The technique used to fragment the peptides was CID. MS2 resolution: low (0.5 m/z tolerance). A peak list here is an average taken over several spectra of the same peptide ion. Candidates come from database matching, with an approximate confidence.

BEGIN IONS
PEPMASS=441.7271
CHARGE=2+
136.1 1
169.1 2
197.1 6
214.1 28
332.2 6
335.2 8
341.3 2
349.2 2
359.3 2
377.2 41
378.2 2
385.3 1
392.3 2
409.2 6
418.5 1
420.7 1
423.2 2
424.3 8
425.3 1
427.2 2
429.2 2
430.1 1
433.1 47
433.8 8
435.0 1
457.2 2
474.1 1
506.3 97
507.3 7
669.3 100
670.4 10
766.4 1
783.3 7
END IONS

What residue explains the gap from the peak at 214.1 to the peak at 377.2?
A gap of 163.1 fits tyrosine (Y), residue mass 163.1.

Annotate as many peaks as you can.
409.2 y3 +SFR; 506.3 y4 +P; 669.3 y5 +Y; 335.2 y5++; 783.3 y6 +N; 214.1 b2 +VN; 377.2 b3 +Y; 197.1 b2-NH3; 433.1 prec-H2O++; 136.1 imm Y; 378.2 b3 M+1; 507.3 y4 M+1; 670.4 y5 M+1

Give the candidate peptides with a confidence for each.
VNYPSFR (high)

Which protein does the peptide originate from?
ATP-dependent 6-phosphofructokinase (pfk1, O42938), residues 697 to 703.

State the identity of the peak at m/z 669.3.
The signal at m/z 669.3 corresponds to y5, namely the last 5 residues (YPSFR), charge 1+.

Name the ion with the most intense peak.
At m/z 669.3 the ion is y5, which denotes the last 5 residues (YPSFR), charge 1+.